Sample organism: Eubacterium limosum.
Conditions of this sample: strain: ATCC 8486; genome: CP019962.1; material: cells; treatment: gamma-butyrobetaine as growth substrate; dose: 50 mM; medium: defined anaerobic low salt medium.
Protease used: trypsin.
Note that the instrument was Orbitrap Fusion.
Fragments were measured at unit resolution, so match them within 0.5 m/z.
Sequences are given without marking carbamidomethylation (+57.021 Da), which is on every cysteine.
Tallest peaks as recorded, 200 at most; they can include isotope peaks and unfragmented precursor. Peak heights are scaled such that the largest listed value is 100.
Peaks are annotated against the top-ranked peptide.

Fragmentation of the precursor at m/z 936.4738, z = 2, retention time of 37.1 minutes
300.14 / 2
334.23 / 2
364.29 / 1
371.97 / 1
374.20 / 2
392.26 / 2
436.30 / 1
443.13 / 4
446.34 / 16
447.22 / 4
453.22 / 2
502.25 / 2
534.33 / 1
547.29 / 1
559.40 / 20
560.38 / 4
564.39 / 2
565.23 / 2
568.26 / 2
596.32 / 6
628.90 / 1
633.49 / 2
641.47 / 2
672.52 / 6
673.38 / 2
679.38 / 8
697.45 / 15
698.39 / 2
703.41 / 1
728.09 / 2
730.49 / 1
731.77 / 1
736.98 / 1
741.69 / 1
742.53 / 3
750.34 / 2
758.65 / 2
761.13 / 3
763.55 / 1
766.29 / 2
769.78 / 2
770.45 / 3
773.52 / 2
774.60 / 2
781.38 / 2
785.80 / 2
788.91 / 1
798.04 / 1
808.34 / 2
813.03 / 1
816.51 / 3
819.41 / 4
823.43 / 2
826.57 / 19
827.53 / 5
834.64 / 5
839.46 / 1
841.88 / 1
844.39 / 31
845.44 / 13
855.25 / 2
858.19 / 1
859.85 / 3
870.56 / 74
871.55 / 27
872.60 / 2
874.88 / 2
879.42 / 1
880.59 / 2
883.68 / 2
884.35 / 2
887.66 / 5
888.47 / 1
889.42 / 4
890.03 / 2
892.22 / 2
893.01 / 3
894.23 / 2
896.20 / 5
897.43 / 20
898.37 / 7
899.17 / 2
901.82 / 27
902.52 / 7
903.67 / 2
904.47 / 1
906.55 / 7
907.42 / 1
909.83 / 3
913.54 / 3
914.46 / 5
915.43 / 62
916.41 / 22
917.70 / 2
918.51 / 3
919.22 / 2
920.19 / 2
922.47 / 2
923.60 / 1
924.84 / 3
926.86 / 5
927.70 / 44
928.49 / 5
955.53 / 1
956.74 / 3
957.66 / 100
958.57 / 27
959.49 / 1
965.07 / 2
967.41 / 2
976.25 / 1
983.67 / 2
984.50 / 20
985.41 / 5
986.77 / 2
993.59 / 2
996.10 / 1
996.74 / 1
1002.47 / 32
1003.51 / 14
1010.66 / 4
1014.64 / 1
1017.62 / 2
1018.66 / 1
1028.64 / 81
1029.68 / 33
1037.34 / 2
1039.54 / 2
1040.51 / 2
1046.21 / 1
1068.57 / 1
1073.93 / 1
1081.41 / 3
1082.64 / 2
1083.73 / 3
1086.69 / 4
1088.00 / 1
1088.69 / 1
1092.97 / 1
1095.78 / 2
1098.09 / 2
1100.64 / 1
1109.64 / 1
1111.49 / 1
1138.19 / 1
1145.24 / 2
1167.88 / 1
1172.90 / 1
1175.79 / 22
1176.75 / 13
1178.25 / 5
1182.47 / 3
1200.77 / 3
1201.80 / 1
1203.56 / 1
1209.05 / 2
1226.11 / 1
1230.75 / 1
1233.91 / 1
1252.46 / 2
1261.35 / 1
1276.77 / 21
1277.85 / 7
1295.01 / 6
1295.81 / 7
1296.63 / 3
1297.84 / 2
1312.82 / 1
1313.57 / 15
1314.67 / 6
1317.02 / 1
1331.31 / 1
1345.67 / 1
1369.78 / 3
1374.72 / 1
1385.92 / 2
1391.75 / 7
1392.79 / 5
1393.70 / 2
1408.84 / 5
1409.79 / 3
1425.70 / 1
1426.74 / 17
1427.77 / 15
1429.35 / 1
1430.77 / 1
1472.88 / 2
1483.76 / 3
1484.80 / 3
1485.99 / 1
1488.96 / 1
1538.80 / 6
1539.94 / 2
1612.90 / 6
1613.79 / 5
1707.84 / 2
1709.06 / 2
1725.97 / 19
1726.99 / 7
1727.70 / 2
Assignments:
957.66  y9
1028.64  y10
870.56  y8
915.43  b8
927.70  p-H2O++
1029.68  y10 isotope
1002.47  b9
844.39  b7
958.57  y9 isotope
871.55  y8 isotope
916.41  b8 isotope
1175.79  y11
1276.77  y12
897.43  b8-H2O
984.50  b9-H2O
559.40  y5
1725.97  b16
1426.74  b13
446.34  y4
1313.57  b12
697.45  b6
1427.77  b13 isotope
1003.51  b9 isotope
845.44  b7 isotope
1176.75  y11 isotope
679.38  b6-H2O
898.37  b8-H2O isotope
1391.75  y13
1726.99  b16 isotope
1277.85  y12 isotope
1612.90  b15
1314.67  b12 isotope
1538.80  y14
596.32  b5
672.52  y6
1392.79  y13 isotope
1613.79  b15 isotope
985.41  b9-H2O isotope
1010.66  y10-H2O
560.38  y5 isotope
447.22  y4 isotope
1484.80  b14 isotope
1182.47  b11-H2O
1483.76  b14
1081.41  b10-H2O
568.26  a5
334.23  b3
453.22  a4
698.39  b6 isotope
1539.94  y14 isotope
673.38  y6 isotope
Possible identities:
1) GFEFDTFASPTIIGEIK (near certain)
PTMs: none
Molecular formula: C88H130N18O27
Mass error: -1.2 ppm
Intensity explained: 71%
Protein: RNA polymerase subunit sigma-70 (B2M23_11790, A0AAC9QV96)
Residues: 76-92
Species: Eubacterium limosum
Neutral mass: 1870.933 Da
Order not fixed by the main ion series: G1-E3, P10-T11